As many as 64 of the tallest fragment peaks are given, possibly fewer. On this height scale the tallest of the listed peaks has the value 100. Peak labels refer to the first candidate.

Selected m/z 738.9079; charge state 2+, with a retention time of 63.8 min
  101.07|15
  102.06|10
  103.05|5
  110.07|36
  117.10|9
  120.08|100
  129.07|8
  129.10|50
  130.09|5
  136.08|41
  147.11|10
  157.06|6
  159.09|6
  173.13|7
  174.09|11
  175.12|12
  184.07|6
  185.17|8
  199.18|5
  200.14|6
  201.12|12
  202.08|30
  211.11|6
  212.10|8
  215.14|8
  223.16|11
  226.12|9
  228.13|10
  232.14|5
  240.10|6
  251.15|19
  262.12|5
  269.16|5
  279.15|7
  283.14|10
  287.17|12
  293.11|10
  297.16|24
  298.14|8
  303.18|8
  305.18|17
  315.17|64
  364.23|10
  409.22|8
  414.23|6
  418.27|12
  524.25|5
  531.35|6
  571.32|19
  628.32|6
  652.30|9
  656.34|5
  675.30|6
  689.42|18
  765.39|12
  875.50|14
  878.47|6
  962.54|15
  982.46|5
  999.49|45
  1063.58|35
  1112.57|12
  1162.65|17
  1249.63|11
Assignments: 147.11 is y1 +K; 305.18 is y3 +SA; 418.27 is y4 +L; 531.35 is y5 +L; 689.42 is y7 +GT; 875.50 is y8 +W; 962.54 is y9 +S; 1063.58 is y10 +T; 1162.65 is y11 +V; 202.08 is b2 +NS; 315.17 is b3 +L; 414.23 is b4 +V; 129.10 is y1-18; 130.09 is y1-17; 200.14 is y2-18; 201.12 is y2-17; 184.07 is b2-18; 297.16 is b3-18; 298.14 is b3-17; 174.09 is a2; 287.17 is a3; 159.09 is immonium W
Putative peptide: NSLVTSWGTLLSAK
Posterior probability: 99%
Mods: none
Intensity explained: 41%
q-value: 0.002
Protein match: Apolipophorins (apolpp, Q9V496)
Position in protein: 1330-1343
Residues the ladder does not order: N1-S2, G8-T9, S12-A13

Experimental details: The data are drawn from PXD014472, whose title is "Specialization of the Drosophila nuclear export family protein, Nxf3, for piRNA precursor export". Origin (species): Drosophila melanogaster. The sample: strain: w1118; material: ovary; genotype: wild type (control); time: 3-5 days old; treatment: Nxf3 immunoprecipitation; extract: anti-Nxf3 immunoprecipitate, on-bead trypsin digest. Cleavage enzyme: trypsin. Spectra were acquired by HCD fragmentation; the instrument was Q Exactive HF.